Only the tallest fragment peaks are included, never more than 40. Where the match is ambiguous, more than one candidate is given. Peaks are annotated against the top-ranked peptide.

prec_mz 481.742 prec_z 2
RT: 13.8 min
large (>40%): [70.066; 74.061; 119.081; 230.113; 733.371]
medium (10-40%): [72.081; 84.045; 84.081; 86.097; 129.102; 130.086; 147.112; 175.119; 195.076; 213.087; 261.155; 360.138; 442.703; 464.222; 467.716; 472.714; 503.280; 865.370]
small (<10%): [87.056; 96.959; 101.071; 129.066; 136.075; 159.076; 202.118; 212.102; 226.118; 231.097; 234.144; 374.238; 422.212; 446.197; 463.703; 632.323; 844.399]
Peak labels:
a1 74.06
y6 733.37
b2 230.11
y1-H2O 129.10
imm(E-H2O) 84.05
y1 147.11
y2 261.16
imm(K-NH3) 84.08
b2-NH3 213.09
imm(L/I) 86.10
y1-NH3 130.09
int(TEE) 360.14
y4 503.28
imm(Q) 101.07
y5 632.32
y7-H2O++ 422.21
y7-NH3 844.40
b2-H2O 212.10
y3 374.24
int(TE) 231.10
a2 202.12
imm(N) 87.06
ID: TQTEELNK, probability 99%
PTMs: none
Peptide ends: one end was not made by the enzyme
Residues the ladder does not order: T1-Q2

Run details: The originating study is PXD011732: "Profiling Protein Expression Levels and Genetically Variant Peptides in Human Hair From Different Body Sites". The sample is from Homo sapiens. Digestion protease: trypsin. Measured on Q Exactive (HCD).